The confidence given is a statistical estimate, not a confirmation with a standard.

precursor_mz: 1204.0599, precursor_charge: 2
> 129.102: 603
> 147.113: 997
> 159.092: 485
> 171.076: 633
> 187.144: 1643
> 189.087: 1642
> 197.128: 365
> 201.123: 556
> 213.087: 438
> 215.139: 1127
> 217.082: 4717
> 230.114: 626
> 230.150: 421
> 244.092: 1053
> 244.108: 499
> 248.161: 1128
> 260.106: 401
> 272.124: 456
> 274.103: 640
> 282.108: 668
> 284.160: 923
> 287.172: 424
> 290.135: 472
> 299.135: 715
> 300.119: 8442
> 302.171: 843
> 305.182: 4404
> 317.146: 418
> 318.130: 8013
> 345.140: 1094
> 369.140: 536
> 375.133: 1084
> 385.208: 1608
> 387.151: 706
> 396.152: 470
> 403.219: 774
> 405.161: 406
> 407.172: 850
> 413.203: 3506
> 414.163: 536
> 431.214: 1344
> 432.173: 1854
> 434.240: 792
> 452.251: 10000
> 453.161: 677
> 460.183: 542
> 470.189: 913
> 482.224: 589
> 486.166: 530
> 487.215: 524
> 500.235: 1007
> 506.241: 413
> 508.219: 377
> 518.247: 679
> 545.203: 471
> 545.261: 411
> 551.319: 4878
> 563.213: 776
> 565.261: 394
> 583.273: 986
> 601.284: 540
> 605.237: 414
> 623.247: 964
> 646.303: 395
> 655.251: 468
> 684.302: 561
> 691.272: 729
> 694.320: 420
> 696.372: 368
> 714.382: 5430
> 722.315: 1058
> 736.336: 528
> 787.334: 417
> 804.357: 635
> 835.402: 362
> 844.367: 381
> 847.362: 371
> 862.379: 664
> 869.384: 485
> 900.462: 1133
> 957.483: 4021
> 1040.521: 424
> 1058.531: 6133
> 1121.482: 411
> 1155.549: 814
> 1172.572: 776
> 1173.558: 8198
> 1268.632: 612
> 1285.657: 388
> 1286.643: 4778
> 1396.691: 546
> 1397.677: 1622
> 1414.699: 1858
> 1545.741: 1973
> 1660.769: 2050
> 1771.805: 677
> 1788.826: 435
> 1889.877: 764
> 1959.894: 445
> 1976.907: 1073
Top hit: SETISTQDMQLN[Deamidated]TGWYVFGTK
Certainty: 99%
Also possible: none close
Modified residues: deamidation on N12 | Formula: C106H159N25O37S | Mass error: +0.1 ppm | Order taken from the database: S1-E2
Identified fragments:
129.10  y1-H2O
147.11  y1
159.09  Imm-W
187.14  internal TI-CO
189.09  a2
197.13  internal TI-H2O
201.12  internal IS
215.14  internal TI
217.08  b2
230.11  internal TQ
230.15  y2-H2O
244.09  internal QD
244.11  internal GW
248.16  y2
260.11  internal MQ
274.10  internal N[Deamidated]TG
284.16  internal TIS-H2O
287.17  y3-H2O
290.14  a3
299.14  internal STQ-H2O
300.12  b3-H2O
302.17  internal TIS
305.18  y3
317.15  internal STQ
318.13  b3
345.14  internal TQD
375.13  internal QDM
403.22  a4
407.17  internal GWY
413.20  b4-H2O
431.21  b4
432.17  internal STQD
434.24  y4-H2O
452.25  y4
460.18  internal N[Deamidated]TGW
500.24  b5-H2O
506.24  internal GWYV
508.22  internal TGWY
518.25  b5
551.32  y5
601.28  b6-H2O
696.37  y6-H2O
714.38  y6
844.37  b8-H2O
862.38  b8
900.46  y7
957.48  y8
1040.52  y9-H2O
1058.53  y9
1121.48  b10
1155.55  y10-H2O
1173.56  y10
1268.63  y11-H2O
1286.64  y11
1396.69  y12-H2O
1397.68  y12-NH3
1414.70  y12
1545.74  y13
1660.77  y14
1771.81  y15-NH3
1788.83  y15
1889.88  y16
1959.89  y17-NH3
1976.91  y17

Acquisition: The analysed material came from Prevotella intermedia ATCC 25611 = DSM 20706. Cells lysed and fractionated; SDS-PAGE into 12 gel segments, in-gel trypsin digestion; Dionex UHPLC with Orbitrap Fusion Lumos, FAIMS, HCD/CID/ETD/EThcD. Sample conditions: strain: ATCC 25611. Cleavage enzyme: trypsin. Instrument = Orbitrap Fusion Lumos.